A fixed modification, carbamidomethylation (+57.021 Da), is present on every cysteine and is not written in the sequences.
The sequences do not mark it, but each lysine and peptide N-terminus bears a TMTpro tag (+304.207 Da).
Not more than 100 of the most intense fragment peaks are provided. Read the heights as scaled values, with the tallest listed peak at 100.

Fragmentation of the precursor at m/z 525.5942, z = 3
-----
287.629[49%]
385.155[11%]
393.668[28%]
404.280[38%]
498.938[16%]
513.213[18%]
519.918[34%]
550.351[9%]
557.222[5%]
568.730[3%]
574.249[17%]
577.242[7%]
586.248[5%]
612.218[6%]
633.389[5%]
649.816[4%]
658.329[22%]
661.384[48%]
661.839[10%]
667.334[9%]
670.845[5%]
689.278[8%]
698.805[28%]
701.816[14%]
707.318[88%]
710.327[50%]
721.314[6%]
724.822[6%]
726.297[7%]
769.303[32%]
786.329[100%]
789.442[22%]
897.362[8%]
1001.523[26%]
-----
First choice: VEQQPDY(+79.97)RR (firm)
Molecular formula: C58[13C]7H105N18[15N]2O23P
Calculated mass: 1573.7575 Da
Precursor error: +2.1 ppm
Cleavages seen: 5 of 8
Organism: Homo sapiens
Labelled peaks:
287.629	y3(2+)
385.155	y5-NH3(2+)
393.668	y5(2+)
404.280	b1
513.213	y7-NH3(2+)
519.918	parent-NH3(3+)
557.222	y3-NH3
574.249	y3
577.242	y8-H2O(2+)
586.248	y8(2+)
612.218	int PDY(+79.97)R
633.389	a3
661.384	b3
689.278	y4
769.303	y5-NH3
786.329	y5
789.442	b4
897.362	y6-NH3
1001.523	b6

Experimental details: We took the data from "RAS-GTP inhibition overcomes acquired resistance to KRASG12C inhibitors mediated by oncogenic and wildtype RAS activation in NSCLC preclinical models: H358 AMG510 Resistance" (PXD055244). Organism(s): Homo sapiens. Sample details: strain: NCI-H358; material: cells; mixed: parental and AMG510-resistant cells, untreated or AMG510-treated, 3 replicates each. The sample was digested using trypsin. Acquisition instrument: Q Exactive.